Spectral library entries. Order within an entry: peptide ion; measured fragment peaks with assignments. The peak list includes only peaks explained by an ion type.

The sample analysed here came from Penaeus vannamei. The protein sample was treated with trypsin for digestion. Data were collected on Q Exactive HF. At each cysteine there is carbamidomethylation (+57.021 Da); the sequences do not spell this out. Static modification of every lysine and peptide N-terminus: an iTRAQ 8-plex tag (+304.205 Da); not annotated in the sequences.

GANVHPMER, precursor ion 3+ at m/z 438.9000
110.072(100) (immonium H)
112.087(4) (immonium R-NH3)
175.119(30) (y(1))
266.631(6) (y(4)++)
362.231(9) (b(1))
433.270(9) (b(2))
435.202(4) (y(3))
515.229(6) (y(4)-NH3)
519.316(4) (a(3))
532.255(59) (y(4))
547.313(44) (b(3))
618.388(10) (a(4))
646.383(18) (b(4))
Match probability: 0.99